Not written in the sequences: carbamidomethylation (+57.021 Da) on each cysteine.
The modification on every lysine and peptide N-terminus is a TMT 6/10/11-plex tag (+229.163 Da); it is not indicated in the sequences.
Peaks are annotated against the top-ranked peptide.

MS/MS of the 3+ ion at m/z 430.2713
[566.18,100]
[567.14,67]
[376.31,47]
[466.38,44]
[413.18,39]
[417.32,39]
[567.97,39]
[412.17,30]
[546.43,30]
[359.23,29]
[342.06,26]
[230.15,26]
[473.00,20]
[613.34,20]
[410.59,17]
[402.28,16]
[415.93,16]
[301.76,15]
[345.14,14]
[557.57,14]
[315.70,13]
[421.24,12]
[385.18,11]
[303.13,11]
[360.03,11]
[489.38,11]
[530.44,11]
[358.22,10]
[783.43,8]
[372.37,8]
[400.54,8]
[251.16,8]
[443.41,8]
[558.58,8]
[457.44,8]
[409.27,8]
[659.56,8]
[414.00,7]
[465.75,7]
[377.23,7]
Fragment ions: 376.31 is y(1) | 489.38 is y(2) | 546.43 is y(3) | 659.56 is y(4) | 473.00 is y(6)++ | 345.14 is b(1) | 251.16 is b(2)++ | 372.37 is b(4)++ | 457.44 is b(6)++ | 358.22 is y(1)-H2O | 359.23 is y(1)-NH3 | 613.34 is b(3)-NH3 | 315.70 is b(3)++ or y(6)+++ | 377.23 is y(1) isotope
Candidates, best first: {"DRELGLK": "99%"}
Formula: C51[13C]8H103N13[15N]2O16
Monoisotopic mass: 1287.7916 Da
Precursor mass error: +0.3 ppm
Matched intensity: 28%
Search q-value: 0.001
Order not fixed by the main ion series: none

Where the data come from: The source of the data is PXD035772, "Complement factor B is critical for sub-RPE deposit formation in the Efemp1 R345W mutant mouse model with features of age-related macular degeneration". The specimen is from Mus musculus. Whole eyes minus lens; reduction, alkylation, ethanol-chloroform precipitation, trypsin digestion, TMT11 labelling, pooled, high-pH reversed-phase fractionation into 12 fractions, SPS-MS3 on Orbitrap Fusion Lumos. Proteins were digested with trypsin. Recorded with CID fragmentation (instrument: Orbitrap Fusion Lumos). Fragment masses are of low resolution, good to about 0.5 m/z.